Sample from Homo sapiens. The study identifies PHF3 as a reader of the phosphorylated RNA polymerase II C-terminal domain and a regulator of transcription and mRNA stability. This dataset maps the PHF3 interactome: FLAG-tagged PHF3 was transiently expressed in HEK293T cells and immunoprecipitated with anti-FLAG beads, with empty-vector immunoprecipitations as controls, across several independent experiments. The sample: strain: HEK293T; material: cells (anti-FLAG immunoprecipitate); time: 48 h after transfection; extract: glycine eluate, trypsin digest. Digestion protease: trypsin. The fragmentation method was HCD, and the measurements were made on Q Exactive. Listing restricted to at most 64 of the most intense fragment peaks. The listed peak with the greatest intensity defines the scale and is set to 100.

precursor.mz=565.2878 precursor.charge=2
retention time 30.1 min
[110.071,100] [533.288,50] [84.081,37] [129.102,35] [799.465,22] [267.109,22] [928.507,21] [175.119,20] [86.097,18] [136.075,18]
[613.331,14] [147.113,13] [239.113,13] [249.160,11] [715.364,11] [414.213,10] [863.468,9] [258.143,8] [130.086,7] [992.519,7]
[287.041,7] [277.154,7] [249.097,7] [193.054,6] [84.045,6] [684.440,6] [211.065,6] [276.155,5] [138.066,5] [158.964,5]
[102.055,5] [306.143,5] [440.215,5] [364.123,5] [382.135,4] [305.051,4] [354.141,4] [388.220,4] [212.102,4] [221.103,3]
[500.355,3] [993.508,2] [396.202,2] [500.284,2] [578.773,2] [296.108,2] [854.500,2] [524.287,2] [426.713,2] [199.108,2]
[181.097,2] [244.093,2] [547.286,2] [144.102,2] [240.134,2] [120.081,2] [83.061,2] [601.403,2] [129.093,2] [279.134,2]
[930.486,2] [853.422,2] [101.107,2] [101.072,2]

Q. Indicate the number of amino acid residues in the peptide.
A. The peptide is 9 residues long.

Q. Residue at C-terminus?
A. Arginine, R.

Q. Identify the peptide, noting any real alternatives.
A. HEDM(ox)TLLVR - 99%

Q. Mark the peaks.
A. [(110.071, "immonium H"), (533.288, "p-CH4SO++"), (799.465, "y7-CH4SO+"), (267.109, "b2+"), (928.507, "y8-CH4SO+"), (175.119, "y1+"), (86.097, "immonium L/I"), (239.113, "a2+"), (863.468, "y7+"), (249.097, "b2-H2O+"), (84.045, "immonium E-H2O"), (684.440, "y6-CH4SO+"), (102.055, "immonium E"), (364.123, "b3-H2O+"), (382.135, "b3+"), (354.141, "a3+"), (500.355, "y4+"), (601.403, "y5+")]